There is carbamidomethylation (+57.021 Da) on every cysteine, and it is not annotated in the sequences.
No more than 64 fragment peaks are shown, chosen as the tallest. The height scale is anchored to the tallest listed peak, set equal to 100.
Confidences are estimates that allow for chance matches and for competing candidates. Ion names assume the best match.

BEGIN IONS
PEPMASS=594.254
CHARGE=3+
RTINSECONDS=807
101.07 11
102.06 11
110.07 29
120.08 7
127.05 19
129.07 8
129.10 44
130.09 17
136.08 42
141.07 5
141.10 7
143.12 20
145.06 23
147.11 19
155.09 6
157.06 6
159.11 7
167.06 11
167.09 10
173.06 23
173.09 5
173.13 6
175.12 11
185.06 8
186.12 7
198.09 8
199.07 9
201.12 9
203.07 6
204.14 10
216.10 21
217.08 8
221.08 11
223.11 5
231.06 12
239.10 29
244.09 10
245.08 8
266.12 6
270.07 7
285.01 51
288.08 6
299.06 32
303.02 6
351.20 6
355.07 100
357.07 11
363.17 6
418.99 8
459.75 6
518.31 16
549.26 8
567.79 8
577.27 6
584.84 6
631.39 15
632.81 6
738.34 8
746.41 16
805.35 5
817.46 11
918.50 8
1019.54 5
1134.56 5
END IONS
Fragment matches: y1 +K at 147.11; y4 +TNR at 518.31; y5 +I at 631.39; y6 +D at 746.41; y7 +A at 817.46; y8 +T at 918.50; y8(2+) at 459.75; y9 +T at 1019.54; y10 +D at 1134.56; y10(2+) at 567.79; b2 +DG at 173.06; b3 +D at 288.08; y1-H2O at 129.10; y1-NH3 at 130.09; y13-H2O(2+) at 738.34; b3-H2O at 270.07; a2 at 145.06; Imm-E at 102.06
Top hit: DGDDDEDTTADITNRK (99%)
Chemical formula: C68H109N21O35 | Monoisotopic mass: 1779.7395 Da | Matched intensity: 28% | Backbone bonds with an ion: 10 of 15 | Order not fixed by the main ion series: D1-G2, D4-E6, T13-R15

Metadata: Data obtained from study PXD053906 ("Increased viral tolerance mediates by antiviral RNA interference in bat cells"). The sample originates from Pteropus alecto. Recorded for this sample: strain: PaKi (bat kidney cell line); material: cell lysate immunoprecipitate; treatment: Sindbis virus (SINV-GFP) infection; dose: MOI 0.5; time: 24 h post infection; extract: IgG control pull-down. The peptides come from proteins digested with trypsin. Instrument used: Q Exactive HF. Fragmentation used: HCD.